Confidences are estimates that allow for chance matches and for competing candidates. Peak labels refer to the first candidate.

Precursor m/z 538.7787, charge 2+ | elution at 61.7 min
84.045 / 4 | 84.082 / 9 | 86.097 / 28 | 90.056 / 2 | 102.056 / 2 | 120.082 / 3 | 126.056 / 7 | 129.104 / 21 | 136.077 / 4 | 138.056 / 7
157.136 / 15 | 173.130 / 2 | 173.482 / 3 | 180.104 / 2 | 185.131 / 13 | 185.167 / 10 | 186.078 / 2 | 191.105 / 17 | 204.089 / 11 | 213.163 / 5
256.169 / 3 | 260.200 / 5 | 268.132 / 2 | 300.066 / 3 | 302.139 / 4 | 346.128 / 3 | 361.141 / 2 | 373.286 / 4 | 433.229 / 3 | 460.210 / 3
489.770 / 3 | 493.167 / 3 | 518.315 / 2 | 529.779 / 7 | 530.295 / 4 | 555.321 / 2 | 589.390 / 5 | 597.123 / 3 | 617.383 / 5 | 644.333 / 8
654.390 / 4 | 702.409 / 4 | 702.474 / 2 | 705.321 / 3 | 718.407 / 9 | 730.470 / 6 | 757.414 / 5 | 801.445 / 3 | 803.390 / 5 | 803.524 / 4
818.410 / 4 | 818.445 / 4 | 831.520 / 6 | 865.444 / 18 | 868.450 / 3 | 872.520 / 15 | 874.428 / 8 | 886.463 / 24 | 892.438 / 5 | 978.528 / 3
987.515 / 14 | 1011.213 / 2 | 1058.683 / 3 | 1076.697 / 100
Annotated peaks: immonium E-H2O (84.045), immonium L/I (86.097), y1 (90.056), immonium E (102.056), a2 (157.136), b2 (185.131), y2 (191.105), b3 (256.169), y3-H2O (302.139), internal ASSD (361.141), parent-H2O++ (529.779), b7 (644.333), b8 (757.414), y8-H2O (803.390), b9-H2O (868.450), y9-H2O (874.428), b9 (886.463), y9 (892.438), b10 (987.515)
Peptide call: AIASSDVLETA
Match probability: 0.99
Theoretical neutral mass: 1075.5397 Da
Explained intensity: 34%
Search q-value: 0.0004
Species: Homo sapiens
Probable co-eluting peptide: VLM[+15.9949]TEDIKL/2 at m/z 539.30, with b2 (213.163), y2 (260.200), y3 (373.286), b6 (705.321), y6 (718.407), b7 (818.410), y7 (865.444), y8 (978.528)

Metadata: The biological material was derived from Homo sapiens. Sample details: run type: fraction series; strain: SK-N-MC expressing HLA-A*02:01; material: cells; health: Ewing sarcoma; treatment: untreated; extract: HLA class I peptides (bb7.2 immunoprecipitation); fraction: 6. Sample preparation did not include digestion with a protease. Spectrometer: Orbitrap Fusion.